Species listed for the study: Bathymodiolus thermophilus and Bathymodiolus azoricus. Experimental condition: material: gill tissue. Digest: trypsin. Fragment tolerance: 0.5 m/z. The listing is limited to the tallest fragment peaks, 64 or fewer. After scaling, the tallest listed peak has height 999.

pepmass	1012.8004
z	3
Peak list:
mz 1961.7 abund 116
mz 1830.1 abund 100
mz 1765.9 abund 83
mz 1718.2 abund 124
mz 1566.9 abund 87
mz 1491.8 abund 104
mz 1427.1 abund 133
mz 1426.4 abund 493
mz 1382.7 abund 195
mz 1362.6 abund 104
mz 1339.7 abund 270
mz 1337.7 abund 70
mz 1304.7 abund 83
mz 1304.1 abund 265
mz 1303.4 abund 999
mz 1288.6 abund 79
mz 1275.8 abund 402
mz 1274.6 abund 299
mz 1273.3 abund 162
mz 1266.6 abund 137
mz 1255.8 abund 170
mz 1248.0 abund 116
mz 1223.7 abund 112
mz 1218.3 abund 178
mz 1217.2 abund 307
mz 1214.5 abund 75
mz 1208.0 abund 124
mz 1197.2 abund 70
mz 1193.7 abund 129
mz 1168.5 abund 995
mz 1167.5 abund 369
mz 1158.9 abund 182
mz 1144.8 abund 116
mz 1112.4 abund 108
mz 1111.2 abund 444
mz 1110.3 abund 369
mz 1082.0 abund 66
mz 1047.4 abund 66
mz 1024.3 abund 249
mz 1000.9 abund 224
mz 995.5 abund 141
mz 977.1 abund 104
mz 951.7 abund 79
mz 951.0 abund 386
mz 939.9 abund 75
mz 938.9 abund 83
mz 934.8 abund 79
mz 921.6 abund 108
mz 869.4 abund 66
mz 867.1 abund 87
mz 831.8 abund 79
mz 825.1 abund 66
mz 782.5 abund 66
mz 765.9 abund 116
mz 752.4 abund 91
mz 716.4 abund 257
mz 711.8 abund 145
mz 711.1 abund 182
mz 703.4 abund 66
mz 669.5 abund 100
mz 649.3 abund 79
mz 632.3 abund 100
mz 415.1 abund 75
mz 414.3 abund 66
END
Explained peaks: b5-H2O (414.3), b8 (703.4), y13(2+) (711.1), y6 (716.4), b16(2+) (752.4), y25(3+) (869.4), y17(2+) (938.9), y28(3+) (951.0), y18(2+) (995.5), y19(2+) (1024.3), b12 (1047.4), y21(2+) (1110.3), y22(2+) (1167.5), y10 (1193.7), y23(2+) (1217.2), y24(2+) (1274.6), b14 (1275.8), y25(2+) (1303.4), y12-NH3 (1304.7)
Possible identities:
* SVSSAGDVN(+0.98)GDGLDDLIVGAYQADPDNKDK: 0.85
Mass error: -1.6 ppm | Bond coverage: 14 of 29 | Stretches of unproven order: S1-V2, S3-A5, G10-D11, D15-L16, V18-A20, Y21-D24, P25-K30